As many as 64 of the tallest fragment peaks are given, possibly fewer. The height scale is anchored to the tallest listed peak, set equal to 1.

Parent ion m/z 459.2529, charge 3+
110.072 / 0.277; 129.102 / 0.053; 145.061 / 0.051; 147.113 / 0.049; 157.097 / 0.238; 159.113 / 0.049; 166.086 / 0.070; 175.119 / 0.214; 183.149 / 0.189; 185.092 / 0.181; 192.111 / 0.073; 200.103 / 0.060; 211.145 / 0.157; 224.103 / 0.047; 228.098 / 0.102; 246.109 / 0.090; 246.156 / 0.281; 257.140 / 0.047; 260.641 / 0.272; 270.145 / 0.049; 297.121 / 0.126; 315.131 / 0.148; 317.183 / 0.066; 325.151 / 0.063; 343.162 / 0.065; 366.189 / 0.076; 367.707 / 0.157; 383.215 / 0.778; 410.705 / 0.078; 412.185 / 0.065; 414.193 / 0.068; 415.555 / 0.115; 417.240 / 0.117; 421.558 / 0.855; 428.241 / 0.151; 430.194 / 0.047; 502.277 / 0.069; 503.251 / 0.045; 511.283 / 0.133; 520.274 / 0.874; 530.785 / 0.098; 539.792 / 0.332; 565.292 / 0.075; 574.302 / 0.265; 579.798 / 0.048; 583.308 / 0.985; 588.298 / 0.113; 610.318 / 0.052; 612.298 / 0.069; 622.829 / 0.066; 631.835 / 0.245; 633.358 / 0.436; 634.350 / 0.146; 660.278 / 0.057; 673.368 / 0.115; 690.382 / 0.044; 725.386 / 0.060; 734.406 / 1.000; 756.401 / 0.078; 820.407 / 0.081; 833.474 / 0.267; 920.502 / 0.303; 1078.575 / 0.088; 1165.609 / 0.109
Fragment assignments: y1 175.119; y2 246.156; y3 383.215; y3 2+ 192.111; y4 520.274; y4 2+ 260.641; y5 633.358; y5 2+ 317.183; y6 734.406; y6 2+ 367.707; y7 833.474; y7 2+ 417.240; y8 920.502; y9 2+ 511.283; y10 1078.575; y10 2+ 539.792; y11 1165.609; y11 2+ 583.308; y12 2+ 631.835; y12 3+ 421.558; b2 211.145; y3-NH3 366.189; y4-NH3 503.251; y9-H2O 2+ 502.277; y10-H2O 2+ 530.785; y11-H2O 2+ 574.302; y12-H2O 2+ 622.829; b8-H2O 725.386; a2 183.149; int. SG 145.061; int. PS-CO 157.097; int. PS 185.092; int. SGT-H2O 228.098; int. SGT 246.109; int. PSGT 343.162; int. PSGTS 430.194; Imm-H 110.072
Best match: LPSGTSVTLHHAR
Chance of being right: 99%
Other candidates: none close
Modifications: none
Molecular formula: C59H98N20O18
Theoretical neutral mass: 1374.7368 Da
Precursor mass error: +0.1 ppm
Intensity explained: 82%
Bond coverage: 12 of 12
Source protein: Surfactant-associated protein 2 (SFTA2, Q6UW10)
Protein positions: 57-69
Precursor neutral mass: 1374.737 Da
Order taken from the database: none

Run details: Organism: Homo sapiens. Fragmented using HCD.